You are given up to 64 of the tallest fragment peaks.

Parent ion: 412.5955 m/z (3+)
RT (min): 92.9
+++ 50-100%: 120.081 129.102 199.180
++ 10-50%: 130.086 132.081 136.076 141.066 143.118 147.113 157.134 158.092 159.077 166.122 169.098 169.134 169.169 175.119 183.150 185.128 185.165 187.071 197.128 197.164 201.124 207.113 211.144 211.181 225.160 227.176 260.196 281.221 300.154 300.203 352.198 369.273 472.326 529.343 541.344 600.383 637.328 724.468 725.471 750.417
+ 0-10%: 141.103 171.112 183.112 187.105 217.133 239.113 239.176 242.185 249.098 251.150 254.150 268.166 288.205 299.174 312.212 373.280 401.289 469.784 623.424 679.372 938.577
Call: LLADVTHLLLK
Est. probability: 99%
Modifications: none
Molecular formula: C58H102N14O15
Calculated monoisotopic mass: 1234.7649 Da
Cleavages seen: 8 of 10
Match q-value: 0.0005
From protein: Protein zyg-11 homolog B (ZYG11B, Q9C0D3)
Residues: 403-413
Organism: Homo sapiens
Measured neutral mass: 1234.765 Da
Residues the ladder does not order: D4-V5
Annotated peaks:
  147.113 y1
  260.196 y2
  373.280 y3
  623.424 y5
  312.212 y5 2+
  724.468 y6
  938.577 y8
  469.784 y8 2+
  227.176 b2
  750.417 b7
  129.102 y1-H2O
  130.086 y1-NH3
  242.185 y2-H2O
  199.180 a2
  300.154 LAD internal
  352.198 THL internal

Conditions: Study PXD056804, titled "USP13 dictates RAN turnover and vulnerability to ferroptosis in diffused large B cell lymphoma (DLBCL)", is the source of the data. Material from Homo sapiens was analysed. Conditions of this sample: strain: HEK293T; material: cells; genotype: empty vector; medium: DMEM with 10% fetal bovine serum; time: 48 h after transfection. Digestion: trypsin. Fragmentation by HCD; spectra measured on Q Exactive.